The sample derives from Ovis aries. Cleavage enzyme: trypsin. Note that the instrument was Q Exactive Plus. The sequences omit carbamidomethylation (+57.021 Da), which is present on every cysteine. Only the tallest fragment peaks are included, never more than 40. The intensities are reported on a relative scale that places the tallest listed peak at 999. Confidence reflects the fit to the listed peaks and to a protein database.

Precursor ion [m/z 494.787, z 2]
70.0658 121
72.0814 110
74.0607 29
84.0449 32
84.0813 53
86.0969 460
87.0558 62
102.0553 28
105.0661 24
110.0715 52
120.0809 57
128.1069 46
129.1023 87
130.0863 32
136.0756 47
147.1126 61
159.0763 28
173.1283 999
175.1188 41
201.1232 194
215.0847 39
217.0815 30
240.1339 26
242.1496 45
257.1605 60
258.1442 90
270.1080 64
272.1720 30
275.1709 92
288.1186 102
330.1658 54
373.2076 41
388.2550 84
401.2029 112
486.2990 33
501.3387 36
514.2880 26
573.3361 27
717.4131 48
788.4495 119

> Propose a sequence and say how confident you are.
1. SIASEIIQK - 99%

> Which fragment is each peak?
147.1126 -> y(1); 275.1709 -> y(2); 388.2550 -> y(3); 501.3387 -> y(4); 717.4131 -> y(6); 788.4495 -> y(7); 201.1232 -> b(2); 129.1023 -> y(1)-H2O; 130.0863 -> y(1)-NH3; 257.1605 -> y(2)-H2O; 258.1442 -> y(2)-NH3; 173.1283 -> a(2); 159.0763 -> AS internal; 217.0815 -> SE internal; 242.1496 -> IQ internal; 270.1080 -> ASE-H2O internal; 288.1186 -> ASE internal; 330.1658 -> SEI internal; 401.2029 -> IASE internal; 84.0449 -> imm(E-H2O); 84.0813 -> imm(K-NH3); 86.0969 -> imm(L/I); 102.0553 -> imm(E)